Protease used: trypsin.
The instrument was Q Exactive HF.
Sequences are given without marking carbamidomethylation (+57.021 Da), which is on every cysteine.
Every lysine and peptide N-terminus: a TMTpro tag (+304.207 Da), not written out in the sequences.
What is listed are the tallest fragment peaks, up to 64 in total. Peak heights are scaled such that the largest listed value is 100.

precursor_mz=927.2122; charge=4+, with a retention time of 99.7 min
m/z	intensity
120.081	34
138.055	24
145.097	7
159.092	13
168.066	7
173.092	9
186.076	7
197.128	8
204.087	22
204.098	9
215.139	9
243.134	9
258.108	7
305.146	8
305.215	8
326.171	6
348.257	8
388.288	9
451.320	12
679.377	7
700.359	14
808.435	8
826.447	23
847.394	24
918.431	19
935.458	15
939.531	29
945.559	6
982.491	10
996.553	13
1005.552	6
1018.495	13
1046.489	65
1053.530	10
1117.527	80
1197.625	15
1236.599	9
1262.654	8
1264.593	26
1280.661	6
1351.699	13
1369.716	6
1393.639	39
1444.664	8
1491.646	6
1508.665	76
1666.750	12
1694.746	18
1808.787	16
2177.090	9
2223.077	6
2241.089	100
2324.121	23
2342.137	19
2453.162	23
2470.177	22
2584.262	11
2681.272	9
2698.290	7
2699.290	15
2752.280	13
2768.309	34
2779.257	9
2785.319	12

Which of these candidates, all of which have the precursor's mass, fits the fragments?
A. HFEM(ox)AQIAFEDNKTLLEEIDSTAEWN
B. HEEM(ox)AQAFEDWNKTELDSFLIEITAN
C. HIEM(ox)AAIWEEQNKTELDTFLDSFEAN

B, which is HEEM(ox)AQAFEDWNKTELDSFLIEITAN.

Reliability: high
Annotated peaks:
2241.089  b13
1117.527  b7
1508.665  b10
1046.489  b6
1393.639  b9
2768.309  b18-H2O
120.081  immonium F
1264.593  b8
847.394  b4
2324.121  b14-H2O
2453.162  b15-H2O
2342.137  b14
918.431  b5
1694.746  b11
1808.787  b12
2699.290  b17
700.359  b3
1018.495  a6
159.092  immonium W
1666.750  a11
2584.262  b16
982.491  b6-CH4SO
1053.530  b7-CH4SO
215.139  int(IT)
2681.272  b17-H2O
243.134  int(EL)
173.092  int(TA)
204.098  y2
2177.090  b13-CH4SO
1236.599  a8
197.128  int(IT-H2O)
305.146  y3
1444.664  b10-CH4SO
305.215  intact tag
145.097  int(TA-CO)
1491.646  b10-NH3
2223.077  b13-H2O